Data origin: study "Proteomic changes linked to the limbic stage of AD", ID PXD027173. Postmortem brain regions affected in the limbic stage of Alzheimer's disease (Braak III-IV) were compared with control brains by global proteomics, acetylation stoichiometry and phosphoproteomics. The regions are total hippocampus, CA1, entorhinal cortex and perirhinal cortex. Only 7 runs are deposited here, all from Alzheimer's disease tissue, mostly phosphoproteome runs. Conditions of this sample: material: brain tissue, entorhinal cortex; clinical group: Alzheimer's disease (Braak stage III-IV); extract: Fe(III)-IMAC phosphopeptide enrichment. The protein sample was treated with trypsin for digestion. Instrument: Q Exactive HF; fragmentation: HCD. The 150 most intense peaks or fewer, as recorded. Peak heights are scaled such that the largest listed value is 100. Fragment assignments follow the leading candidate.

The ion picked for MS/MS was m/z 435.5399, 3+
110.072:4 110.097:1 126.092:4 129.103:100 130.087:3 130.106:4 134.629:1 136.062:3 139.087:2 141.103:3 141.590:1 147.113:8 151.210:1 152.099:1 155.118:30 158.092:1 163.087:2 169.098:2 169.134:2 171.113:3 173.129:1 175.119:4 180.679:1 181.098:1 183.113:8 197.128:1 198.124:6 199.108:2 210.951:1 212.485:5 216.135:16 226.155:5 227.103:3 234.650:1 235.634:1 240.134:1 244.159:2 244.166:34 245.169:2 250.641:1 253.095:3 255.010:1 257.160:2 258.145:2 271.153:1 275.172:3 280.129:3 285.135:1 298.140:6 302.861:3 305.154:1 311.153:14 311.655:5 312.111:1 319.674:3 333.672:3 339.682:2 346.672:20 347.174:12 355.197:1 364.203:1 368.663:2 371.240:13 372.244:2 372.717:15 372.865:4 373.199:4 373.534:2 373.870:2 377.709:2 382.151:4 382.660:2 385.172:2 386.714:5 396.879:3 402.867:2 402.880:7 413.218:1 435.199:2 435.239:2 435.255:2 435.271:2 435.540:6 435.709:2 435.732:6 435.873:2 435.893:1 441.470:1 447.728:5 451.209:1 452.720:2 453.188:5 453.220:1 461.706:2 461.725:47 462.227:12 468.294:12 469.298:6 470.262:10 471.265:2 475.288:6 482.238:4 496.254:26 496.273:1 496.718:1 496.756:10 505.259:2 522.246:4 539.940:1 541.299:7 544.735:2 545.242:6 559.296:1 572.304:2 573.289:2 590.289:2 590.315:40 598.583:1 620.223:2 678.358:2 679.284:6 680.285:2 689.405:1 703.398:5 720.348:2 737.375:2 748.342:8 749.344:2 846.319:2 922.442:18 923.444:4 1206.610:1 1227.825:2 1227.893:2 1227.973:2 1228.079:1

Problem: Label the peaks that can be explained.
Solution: y1-H2O at 129.10, y2 at 244.17, y9-H3PO4^2 at 496.25, b2 at 216.14, y9-H3PO4^2 13C at 496.76, y4 at 470.26, y1 at 147.11, prec-H3PO4^3 at 402.88, y5 at 541.30, b2-H2O at 198.12, int. APE at 298.14, prec^3 at 435.54, y9^2 at 545.24, y2-H2O at 226.16, y8-H3PO4^2 at 447.73, b9-H3PO4^2 at 482.24, imm(H) at 110.07, y1-H2O 13C at 130.11, b6-H3PO4^2 at 333.67, y1-NH3 at 130.09, int. APE-H2O at 280.13, b6^2 at 382.66, y2 13C at 245.17, y4 13C at 471.27, prec^3 13C at 435.87, y6 at 678.36, y6^2 at 339.68, int. HAPE at 435.20, int. PS(ph)FHA at 620.22, b7-H3PO4 at 737.38, b2-NH3 at 199.11, y5^2 at 271.15, y3-H2O at 355.20, y4^2 at 235.63, y7^2 at 413.22, y8^2 at 496.72

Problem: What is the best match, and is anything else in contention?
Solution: {"SKPS(ph)FHAPEPK": "near certain, 99%"}

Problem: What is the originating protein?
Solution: Mitogen-activated protein kinase kinase kinase kinase 4 (MAP4K4, O95819), residues 547 to 557.

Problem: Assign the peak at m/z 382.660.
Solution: Assignment for m/z 382.660: b6^2, i.e. the first 6 residues (SKPSFH), charge 2+.

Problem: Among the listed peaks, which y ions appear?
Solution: y1, y2, y4, y5, y6, y7, y8 and y9.